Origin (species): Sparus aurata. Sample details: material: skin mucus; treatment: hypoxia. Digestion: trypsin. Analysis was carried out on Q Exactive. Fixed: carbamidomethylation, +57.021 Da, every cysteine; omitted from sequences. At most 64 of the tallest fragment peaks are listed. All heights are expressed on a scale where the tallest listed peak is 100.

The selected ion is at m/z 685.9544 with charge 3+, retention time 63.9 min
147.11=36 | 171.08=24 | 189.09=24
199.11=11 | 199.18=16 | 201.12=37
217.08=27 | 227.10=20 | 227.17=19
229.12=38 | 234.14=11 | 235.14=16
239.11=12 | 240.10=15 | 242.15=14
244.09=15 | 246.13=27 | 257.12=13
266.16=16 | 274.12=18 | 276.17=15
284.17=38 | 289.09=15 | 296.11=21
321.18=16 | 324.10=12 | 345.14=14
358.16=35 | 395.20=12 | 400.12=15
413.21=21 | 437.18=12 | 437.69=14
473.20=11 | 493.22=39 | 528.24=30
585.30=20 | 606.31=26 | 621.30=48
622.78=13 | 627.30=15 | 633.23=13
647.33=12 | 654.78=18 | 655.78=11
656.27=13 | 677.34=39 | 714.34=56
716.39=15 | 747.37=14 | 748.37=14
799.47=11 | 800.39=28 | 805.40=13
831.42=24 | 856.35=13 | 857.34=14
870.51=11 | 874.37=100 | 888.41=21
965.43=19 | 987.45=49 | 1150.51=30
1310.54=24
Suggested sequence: TDQQCICYLCSVDEHK - medium / TDQQCICYICSVDEHK - very low
The I/L forms fit the peaks equally well.
Peaks accounted for for the leading candidate: 874.37 y7, 714.34 y6, 987.45 y8, 284.17 y2, 147.11 y1, 528.24 y4, 1150.51 y9, 217.08 b2, 1310.54 y10, 189.09 a2, 413.21 y3, 266.16 y2-H2O, 627.30 y5, 345.14 b3, 857.34 y7-NH3, 437.69 y7²⁺, 856.35 y13²⁺, 633.23 b5, 656.27 y10²⁺ M+1, 437.18 internal-ICY, 395.20 y3-H2O, 473.20 b4, 655.78 y10²⁺
Probably mixed in: VEEVYEGGPECQALGDSSK (3+), giving 229.12 b2, 234.14 y2, 321.18 y3, 358.16 b3, 493.22 y5, 606.31 y6, 677.34 y7, 805.40 y8, 965.43 y9